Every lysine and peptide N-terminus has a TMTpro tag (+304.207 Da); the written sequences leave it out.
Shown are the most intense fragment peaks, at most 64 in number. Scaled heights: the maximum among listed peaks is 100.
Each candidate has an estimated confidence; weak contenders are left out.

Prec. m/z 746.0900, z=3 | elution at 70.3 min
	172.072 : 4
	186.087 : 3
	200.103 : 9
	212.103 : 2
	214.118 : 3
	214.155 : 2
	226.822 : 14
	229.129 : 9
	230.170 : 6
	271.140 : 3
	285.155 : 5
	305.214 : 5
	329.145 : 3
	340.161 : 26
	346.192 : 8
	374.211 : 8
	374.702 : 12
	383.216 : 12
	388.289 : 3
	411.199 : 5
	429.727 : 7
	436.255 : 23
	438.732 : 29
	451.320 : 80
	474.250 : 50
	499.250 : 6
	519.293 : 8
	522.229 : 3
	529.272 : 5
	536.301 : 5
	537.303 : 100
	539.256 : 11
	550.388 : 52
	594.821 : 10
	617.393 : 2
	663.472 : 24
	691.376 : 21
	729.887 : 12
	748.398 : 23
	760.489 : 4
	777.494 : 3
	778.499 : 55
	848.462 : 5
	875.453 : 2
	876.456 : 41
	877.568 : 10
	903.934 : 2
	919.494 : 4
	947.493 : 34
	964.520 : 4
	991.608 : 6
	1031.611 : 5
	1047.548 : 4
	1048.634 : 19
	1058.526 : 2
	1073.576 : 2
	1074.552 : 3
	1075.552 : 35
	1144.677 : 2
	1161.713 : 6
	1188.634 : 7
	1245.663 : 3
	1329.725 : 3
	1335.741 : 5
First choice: MTPGGQAQIGNVDLVK - 99%
Modified residues: only the fixed ones | Molecular formula: C85[13C]14H168N22[15N]4O29S | Precursor mass error: -2.7 ppm | Bonds covered: 14 of 15 | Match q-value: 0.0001
Interpreted peaks:
451.320  y1 +K
550.388  y2 +V
663.472  y3 +L
778.499  y4 +D
877.568  y5 +V
991.608  y6 +N
1048.634  y7 +G
1161.713  y8 +I
436.255  b1 +M
537.303  b2 +T
691.376  b4 +PG
748.398  b5 +G
876.456  b6 +Q
947.493  b7 +A
1075.552  b8 +Q
1188.634  b9 +I
1245.663  b10 +G
760.489  y4-18
1031.611  y7-17
519.293  b2-18
1058.526  b8-17
848.462  a6
919.494  a7
172.072  internal GN
186.087  internal GQ
200.103  internal QA
212.103  internal PGG
214.118  internal NV
271.140  internal GNV
285.155  internal IGN
329.145  internal NVD
340.161  internal PGGQ
411.199  internal PGGQA
539.256  internal PGGQAQ
305.214  tag ion

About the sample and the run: Protein digestion was performed with trypsin. The mass spectrometer was Orbitrap Fusion Lumos.